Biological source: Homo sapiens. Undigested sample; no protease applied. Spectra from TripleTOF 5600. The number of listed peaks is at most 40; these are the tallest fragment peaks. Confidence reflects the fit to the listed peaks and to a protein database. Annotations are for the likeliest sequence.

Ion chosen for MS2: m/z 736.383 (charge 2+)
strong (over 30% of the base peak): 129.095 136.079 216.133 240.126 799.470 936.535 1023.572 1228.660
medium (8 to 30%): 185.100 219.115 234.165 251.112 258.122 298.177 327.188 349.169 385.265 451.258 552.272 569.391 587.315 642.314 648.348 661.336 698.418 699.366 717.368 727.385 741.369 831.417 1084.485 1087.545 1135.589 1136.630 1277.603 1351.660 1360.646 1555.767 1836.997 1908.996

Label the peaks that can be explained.
  385.265 y3 +PLR
  569.391 y5 +LA
  698.418 y6 +E
  799.470 y7 +T
  936.535 y8 +H
  1023.572 y9 +S
  1136.630 y10 +L
  1087.545 b10
  727.385 prec-H2O²⁺
  136.079 Imm-Y

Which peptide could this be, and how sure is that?
1. DGYLSHTELAPLR (99%)

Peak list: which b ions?
b10.